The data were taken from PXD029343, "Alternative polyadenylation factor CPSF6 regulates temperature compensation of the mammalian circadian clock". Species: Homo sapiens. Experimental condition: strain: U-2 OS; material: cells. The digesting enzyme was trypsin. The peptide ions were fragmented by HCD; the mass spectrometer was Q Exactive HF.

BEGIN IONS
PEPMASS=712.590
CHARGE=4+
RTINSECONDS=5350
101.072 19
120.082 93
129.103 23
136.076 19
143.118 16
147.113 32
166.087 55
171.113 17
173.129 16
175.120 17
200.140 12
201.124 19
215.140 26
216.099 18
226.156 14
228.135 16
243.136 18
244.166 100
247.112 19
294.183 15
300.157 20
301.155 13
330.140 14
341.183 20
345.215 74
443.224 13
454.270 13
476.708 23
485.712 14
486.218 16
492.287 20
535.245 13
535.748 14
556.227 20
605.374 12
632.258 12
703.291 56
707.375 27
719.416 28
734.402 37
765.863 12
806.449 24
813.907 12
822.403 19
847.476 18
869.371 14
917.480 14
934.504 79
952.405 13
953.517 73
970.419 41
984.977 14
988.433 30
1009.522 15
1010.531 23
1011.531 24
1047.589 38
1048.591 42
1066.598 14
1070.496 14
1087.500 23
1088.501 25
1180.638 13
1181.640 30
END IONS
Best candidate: VM[Oxidation]EGLDAFDDLM[Oxidation]QHTHIQPWYLR
Confidence: about even
Close rivals: none found
Precursor neutral mass: 2846.331 Da
Ion assignments:
101.072	immonium Q
120.082	immonium F
136.076	immonium Y
175.120	y1
247.112	b2
734.402	y5
984.977	y15^2
Likely co-fragmented peptide: FPEEEAPSTVLSQNLFTPK/3 at m/z 712.03, with y1 147.113, y2 244.166, y3 345.215, b5 632.258, b6 703.291, y8 934.504, y9 1047.589, b10 1087.500